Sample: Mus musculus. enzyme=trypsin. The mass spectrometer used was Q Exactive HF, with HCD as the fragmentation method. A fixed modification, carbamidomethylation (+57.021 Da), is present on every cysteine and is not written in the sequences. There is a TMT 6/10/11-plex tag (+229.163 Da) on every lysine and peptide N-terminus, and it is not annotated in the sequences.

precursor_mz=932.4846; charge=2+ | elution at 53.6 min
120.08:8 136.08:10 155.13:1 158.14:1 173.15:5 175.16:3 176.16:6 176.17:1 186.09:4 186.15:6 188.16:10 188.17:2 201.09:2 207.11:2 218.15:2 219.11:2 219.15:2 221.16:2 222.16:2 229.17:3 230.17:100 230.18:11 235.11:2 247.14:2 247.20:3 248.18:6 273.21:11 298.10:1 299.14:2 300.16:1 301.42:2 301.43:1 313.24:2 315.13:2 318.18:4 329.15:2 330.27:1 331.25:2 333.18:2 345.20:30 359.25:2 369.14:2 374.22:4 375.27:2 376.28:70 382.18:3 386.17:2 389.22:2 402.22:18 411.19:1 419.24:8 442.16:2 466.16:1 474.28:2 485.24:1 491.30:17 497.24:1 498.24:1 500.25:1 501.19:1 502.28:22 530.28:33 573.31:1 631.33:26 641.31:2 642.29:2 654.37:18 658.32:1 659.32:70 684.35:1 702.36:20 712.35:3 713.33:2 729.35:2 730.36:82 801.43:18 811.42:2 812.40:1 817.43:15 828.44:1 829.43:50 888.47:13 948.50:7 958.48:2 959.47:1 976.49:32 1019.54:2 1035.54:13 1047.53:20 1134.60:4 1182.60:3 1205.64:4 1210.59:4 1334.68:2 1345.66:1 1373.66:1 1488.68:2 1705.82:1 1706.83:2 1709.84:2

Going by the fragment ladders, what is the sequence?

With a charge of 2+, the precursor at m/z 932.4846 amounts to 1862.955 Da as a neutral molecule.

y ions read from the C-terminal end; the starting point is water plus a proton (19.018):
y1 376.28: +357.26 = K(+229.16)
y2 491.30: +115.02 = D
y3 654.37: +163.07 = Y
y4 817.43: +163.06 = Y
y5 888.47: +71.04 = A
y6 1035.54: +147.07 = F
y7 1134.60: +99.06 = V
y8 1205.64: +71.04 = A
y9 1334.68: +129.04 = E
What is left from the last y ion to MH+: 529.28 = possibly H + Y, or N + W, after taking off the terminal +229.16

Take a proton (1.007) as the start and read the b series from the N-terminus:
b1 345.20: +344.19 = D with the terminal +229.16
b2 402.22: +57.02 = G
b3 530.28: +128.06 = Q
b4 659.32: +129.04 = E
b5 730.36: +71.04 = A
b6 829.43: +99.07 = V
b7 976.49: +147.06 = F
b8 1047.53: +71.04 = A
b9 1210.59: +163.06 = Y
b10 1373.66: +163.07 = Y
b11 1488.68: +115.02 = D
Difference between MH+ less water and the last b ion: 357.27 = K(+229.16)

The matching sequence is DGQEAVFAYYDK, which has a calculated mass of 1862.946 Da.

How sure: firm
Fragment ions: 120.08 -> imm(F), 136.08 -> imm(Y), 186.09 -> GQ internal, 201.09 -> EA internal, 207.11 -> AY-CO internal, 219.11 -> FA internal, 219.15 -> VF-CO internal, 230.17 -> tag ion, 235.11 -> AY internal, 247.14 -> VF internal, 300.16 -> EAV internal, 315.13 -> GQE internal, 318.18 -> AVF internal, 329.15 -> QEA internal, 345.20 -> b1, 359.25 -> y1-NH3, 374.22 -> a2, 376.28 -> y1, 382.18 -> FAY internal, 386.17 -> GQEA internal, 389.22 -> AVFA internal, 402.22 -> b2, 442.16 -> YYD internal, 474.28 -> y2-NH3, 491.30 -> y2, 502.28 -> a3, 530.28 -> b3, 631.33 -> a4, 641.31 -> b4-H2O, 642.29 -> b4-NH3, 654.37 -> y3, 659.32 -> b4, 702.36 -> a5, 712.35 -> b5-H2O, 713.33 -> b5-NH3, 730.36 -> b5, 801.43 -> a6, 811.42 -> b6-H2O, 812.40 -> b6-NH3, 817.43 -> y4, 829.43 -> b6, 888.47 -> y5, 948.50 -> a7, 958.48 -> b7-H2O, 959.47 -> b7-NH3, 976.49 -> b7, 1019.54 -> a8, 1035.54 -> y6, 1047.53 -> b8, 1134.60 -> y7, 1182.60 -> a9, 1205.64 -> y8, 1210.59 -> b9, 1334.68 -> y9, 1345.66 -> a10, 1373.66 -> b10, 1488.68 -> b11